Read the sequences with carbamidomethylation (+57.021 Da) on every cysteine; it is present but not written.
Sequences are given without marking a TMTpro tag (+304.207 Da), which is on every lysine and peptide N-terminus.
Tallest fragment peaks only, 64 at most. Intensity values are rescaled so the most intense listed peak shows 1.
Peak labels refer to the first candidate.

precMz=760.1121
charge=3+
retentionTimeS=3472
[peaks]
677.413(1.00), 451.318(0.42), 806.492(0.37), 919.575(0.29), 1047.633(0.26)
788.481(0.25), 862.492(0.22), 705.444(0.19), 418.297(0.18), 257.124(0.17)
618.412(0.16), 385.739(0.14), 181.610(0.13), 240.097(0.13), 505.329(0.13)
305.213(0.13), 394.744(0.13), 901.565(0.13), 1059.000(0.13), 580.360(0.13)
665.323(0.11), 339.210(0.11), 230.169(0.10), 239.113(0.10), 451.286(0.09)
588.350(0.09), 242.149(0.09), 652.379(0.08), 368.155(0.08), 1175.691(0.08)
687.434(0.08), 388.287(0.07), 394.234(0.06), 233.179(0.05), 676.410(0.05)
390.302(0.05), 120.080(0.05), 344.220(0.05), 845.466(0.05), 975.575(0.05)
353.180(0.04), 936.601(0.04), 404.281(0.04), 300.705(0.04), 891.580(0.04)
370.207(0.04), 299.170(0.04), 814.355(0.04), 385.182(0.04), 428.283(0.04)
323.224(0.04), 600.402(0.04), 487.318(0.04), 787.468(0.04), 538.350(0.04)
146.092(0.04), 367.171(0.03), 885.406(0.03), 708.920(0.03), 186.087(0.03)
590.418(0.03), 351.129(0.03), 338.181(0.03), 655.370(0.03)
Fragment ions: y1 +K (451.318); y2 +E (580.360); y3 +P (677.413); y3++ (339.210); y5 +GQ (862.492); y6 +L (975.575); b1 +I (418.297); b2 +S (505.329); b3 +L (618.412); b4 +S (705.444); b5 +T (806.492); b6 +L (919.575); b7 +Q (1047.633); b8 +Q (1175.691); y4-H2O (787.468); y4-H2O++ (394.234); y5-NH3 (845.466); b2-H2O (487.318); b3-H2O (600.402); b4-H2O (687.434); b5-H2O (788.481); b6-H2O (901.565); a1 (390.302); a3 (590.418); a6 (891.580); internal GQ (186.087); internal LQ (242.149); internal QQ (257.124); internal QLG (299.170); internal LQQ (370.207); internal QQQ (385.182); whole tag (305.213)
Candidates:
- ISLSTLQQQLGQPEK | near certain
Modified residues: only the fixed ones; Formula: C88[13C]14H174N22[15N]4O31; Monoisotopic mass: 2277.3189 Da; Error: -2.0 ppm; Share of listed intensity explained: 70%; Cleavages seen: 13 of 14; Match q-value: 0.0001; Observed mass: 2277.314 Da

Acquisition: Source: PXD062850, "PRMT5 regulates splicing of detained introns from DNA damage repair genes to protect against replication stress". The sample is from Homo sapiens. Experimental condition: material: Merkel cell carcinoma cells. Enzyme used for proteolysis: trypsin. For these measurements the instrument was Orbitrap Eclipse and fragmentation was done by HCD.